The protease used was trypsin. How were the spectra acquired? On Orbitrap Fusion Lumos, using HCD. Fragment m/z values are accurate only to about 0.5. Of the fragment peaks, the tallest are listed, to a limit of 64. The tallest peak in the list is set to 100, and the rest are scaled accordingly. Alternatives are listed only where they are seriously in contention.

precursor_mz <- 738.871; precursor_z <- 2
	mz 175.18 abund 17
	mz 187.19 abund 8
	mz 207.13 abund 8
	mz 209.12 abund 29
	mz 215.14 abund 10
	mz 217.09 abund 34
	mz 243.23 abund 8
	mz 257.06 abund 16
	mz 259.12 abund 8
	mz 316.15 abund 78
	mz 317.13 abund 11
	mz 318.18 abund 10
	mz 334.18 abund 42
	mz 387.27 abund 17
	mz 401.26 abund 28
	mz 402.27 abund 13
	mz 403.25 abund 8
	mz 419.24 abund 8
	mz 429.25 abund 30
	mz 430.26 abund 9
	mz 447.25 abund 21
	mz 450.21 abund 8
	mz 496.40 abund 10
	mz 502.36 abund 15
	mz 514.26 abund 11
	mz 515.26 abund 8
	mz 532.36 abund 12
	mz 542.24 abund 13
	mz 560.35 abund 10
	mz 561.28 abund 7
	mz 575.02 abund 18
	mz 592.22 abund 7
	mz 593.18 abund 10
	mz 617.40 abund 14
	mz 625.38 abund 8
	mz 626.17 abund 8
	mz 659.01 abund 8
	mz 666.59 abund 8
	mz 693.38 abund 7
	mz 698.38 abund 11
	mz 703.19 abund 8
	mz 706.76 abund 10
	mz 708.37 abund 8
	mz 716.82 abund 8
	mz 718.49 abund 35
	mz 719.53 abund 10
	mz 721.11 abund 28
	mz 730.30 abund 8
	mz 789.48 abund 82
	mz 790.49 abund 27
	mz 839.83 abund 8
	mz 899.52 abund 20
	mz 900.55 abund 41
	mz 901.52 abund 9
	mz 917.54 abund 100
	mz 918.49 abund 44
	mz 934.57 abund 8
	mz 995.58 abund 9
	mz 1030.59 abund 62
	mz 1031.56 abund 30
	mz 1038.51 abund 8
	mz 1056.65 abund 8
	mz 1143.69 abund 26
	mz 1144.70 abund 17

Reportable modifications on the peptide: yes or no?
Yes, the peptide has oxidation on M3.

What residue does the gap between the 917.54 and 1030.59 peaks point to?
Spacing 113.05 -> leucine or isoleucine (L/I), residue mass 113.08.

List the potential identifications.
EGM[+15.9949]LLQATDDVLR
ID confidence: confident

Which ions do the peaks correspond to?
ion	m/z
y1	175.18
b2	187.19
b3-H2O	316.15
b3	334.18
y3	387.27
a4	419.24
b4-H2O	429.25
b4-H2O iso1	430.26
b4	447.25
y4	502.36
a5	532.36
b5-H2O	542.24
b5	560.35
y5	617.40
y6	718.49
y6 iso1	719.53
y7	789.48
y7 iso1	790.49
y8-H2O	899.52
y8	917.54
y8 iso1	918.49
y9	1030.59
y9 iso1	1031.56
y10	1143.69
y10 iso1	1144.70

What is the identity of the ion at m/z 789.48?
The signal at m/z 789.48 is annotated y7: the last 7 residues (ATDDVLR), charge 1+.